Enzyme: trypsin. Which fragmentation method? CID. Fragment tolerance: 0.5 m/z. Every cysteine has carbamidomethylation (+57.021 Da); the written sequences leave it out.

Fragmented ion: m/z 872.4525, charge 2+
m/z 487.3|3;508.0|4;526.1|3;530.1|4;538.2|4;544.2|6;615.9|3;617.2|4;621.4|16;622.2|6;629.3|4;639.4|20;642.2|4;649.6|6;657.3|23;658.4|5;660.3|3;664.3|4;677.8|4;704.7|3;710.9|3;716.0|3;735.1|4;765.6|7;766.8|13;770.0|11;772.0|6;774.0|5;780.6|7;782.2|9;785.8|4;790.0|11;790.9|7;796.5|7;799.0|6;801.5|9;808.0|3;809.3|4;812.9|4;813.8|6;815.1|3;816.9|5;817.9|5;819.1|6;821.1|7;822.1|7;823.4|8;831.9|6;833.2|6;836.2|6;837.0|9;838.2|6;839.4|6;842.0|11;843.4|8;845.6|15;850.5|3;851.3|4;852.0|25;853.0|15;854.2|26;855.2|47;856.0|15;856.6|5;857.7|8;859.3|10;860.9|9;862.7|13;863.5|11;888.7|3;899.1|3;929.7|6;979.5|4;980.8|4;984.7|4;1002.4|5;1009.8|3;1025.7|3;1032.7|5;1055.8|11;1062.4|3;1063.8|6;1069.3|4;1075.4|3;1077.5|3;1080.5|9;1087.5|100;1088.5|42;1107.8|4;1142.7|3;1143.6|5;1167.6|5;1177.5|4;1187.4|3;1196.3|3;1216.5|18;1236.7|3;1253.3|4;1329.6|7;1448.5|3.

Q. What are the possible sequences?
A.
- VTTIIEPPQTPMSAMK 99%

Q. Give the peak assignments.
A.
664.3 y6
1087.5 y10
1216.5 y11
1329.6 y12
657.3 b6
979.5 b9
1080.5 b10
1177.5 b11
639.4 b6-H2O
629.3 a6
658.4 b6 isotope
1088.5 y10 isotope